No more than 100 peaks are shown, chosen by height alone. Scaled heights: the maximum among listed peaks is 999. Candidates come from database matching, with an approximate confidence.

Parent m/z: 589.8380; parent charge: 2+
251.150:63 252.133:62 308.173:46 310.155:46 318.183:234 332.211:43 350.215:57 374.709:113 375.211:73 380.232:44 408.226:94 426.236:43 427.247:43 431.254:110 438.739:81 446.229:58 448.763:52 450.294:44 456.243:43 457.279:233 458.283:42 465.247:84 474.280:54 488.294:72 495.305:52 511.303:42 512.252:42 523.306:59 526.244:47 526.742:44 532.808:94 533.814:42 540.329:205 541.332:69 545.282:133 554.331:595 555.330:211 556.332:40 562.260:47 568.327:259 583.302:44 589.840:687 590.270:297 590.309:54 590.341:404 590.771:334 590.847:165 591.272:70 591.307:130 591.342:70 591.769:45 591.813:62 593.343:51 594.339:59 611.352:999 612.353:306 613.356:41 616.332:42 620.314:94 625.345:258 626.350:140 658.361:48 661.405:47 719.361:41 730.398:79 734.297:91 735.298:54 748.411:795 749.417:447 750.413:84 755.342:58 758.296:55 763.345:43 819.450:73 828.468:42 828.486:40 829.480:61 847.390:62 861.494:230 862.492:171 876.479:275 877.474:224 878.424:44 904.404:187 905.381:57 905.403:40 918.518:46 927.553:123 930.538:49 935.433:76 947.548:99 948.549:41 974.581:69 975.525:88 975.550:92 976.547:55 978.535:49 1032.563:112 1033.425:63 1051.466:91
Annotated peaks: 457.279 (y5) | 554.331 (y6) | 611.352 (y7) | 748.411 (y8) | 374.709 (y8++) | 861.494 (y9) | 431.254 (y9++) | 974.581 (y10) | 318.183 (b3) | 568.327 (b5) | 625.345 (b6) | 819.450 (b8) | 876.479 (b9) | 438.739 (b9++) | 975.550 (b10) | 1032.563 (b11) | 540.329 (a5) | 947.548 (a10) | 589.840 (parent++) | 251.150 (internal LH) | 252.133 (internal GPP) | 308.173 (internal LHG) | 408.226 (internal PPGVG) | 511.303 (internal FLLH) | 375.211 (y8++ 13C) | 458.283 (y5 13C) | 541.332 (a5 13C) | 555.330 (y6 13C) | 556.332 (y6 13C2) | 590.341 (parent++ 13C) | 590.847 (parent++ 13C2) | 612.353 (y7 13C) | 613.356 (y7 13C2) | 626.350 (b6 13C) | 749.417 (y8 13C) | 862.492 (y9 13C) | 948.549 (a10 13C) | 976.547 (b10 13C)
Best candidate: GFLLHGPPGVGK, probability 99%
Modifications: none
Precursor error: +0.6 ppm
Intensity explained: 64%
Cleavages seen: 10 of 11

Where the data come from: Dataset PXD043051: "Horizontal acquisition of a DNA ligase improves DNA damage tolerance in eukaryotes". Sample from Adineta vaga. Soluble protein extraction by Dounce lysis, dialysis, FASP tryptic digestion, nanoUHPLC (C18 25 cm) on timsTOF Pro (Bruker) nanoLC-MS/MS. Sample details: material: whole animal soluble protein extract. Proteins were proteolysed with trypsin. The experiment used timsTOF Pro as its mass spectrometer.